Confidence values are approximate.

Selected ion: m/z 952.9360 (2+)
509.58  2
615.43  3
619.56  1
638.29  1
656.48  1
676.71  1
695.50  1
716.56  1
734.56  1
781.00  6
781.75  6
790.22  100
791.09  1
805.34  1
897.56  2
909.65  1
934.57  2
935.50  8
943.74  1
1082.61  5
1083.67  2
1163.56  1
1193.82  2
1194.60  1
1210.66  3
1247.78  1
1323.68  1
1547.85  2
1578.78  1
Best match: YYPGTIQGQYDQTGEGK
Est. probability: 90%
Could also be: none
Mods: none | Precursor mass error: -0.7 ppm | Bonds covered: 3 of 16 | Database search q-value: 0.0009 | Source protein: Histone deacetylase HDA1 (HDA1, P53973) | Protein positions: 275-291
Fragment annotation: 781.00 -> y15-H2O++, 790.22 -> y15++, 1082.61 -> y10, 1083.67 -> y10 isotope, 1193.82 -> y11-NH3, 1210.66 -> y11

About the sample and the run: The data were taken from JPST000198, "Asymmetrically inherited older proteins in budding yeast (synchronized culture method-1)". Sample source (organism): Saccharomyces cerevisiae. Recorded for this sample: material: daughter cells; treatment: alpha-factor synchronization; time: one cell cycle after G1 release; fraction: fraction 4. Proteolytic enzyme: trypsin. The measurements were made on LTQ Orbitrap. Fragment tolerance: 0.5 m/z.